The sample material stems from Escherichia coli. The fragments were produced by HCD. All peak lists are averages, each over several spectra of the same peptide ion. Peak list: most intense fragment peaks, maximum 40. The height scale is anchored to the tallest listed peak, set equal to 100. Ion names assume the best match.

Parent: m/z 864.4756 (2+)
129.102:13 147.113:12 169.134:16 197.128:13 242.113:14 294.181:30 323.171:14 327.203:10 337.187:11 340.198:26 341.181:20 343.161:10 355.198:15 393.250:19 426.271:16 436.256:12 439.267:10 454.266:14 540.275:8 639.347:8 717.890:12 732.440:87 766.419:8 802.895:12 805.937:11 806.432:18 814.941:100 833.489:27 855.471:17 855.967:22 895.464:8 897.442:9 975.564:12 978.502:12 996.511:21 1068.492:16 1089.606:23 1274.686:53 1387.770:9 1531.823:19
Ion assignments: 147.113 (y1 +K), 294.181 (y2 +F), 393.250 (y3 +V), 975.564 (y8), 1089.606 (y9 +N), 1274.686 (y11 +GQ), 1387.770 (y12 +I), 1531.823 (y14 +GS), 766.419 (y14^2), 814.941 (y15^2 +P), 197.128 (b2 +VP), 341.181 (b4 +GS), 454.266 (b5 +I), 639.347 (b7 +GQ), 717.890 (b14^2), 129.102 (y1-18), 805.937 (y15-18^2), 806.432 (y15-17^2), 323.171 (b4-18), 436.256 (b5-18), 169.134 (a2), 426.271 (a5), 855.471 (prec-18^2), 855.967 (prec-17^2), 242.113 (int. PGS), 355.198 (int. PGSI), 540.275 (int. PGSIGQ)
Rank 1: VPGSIGQNQTPGK(+71.04)VFK, probability 99%
Formula: C77H126N22O23
Theoretical neutral mass: 1726.9366 Da
Intensity explained: 67%
Cleavages seen: 9 of 15
Source protein: Large ribosomal subunit protein uL3 (rplC, P60438)
Location: 142-157
Species: Escherichia coli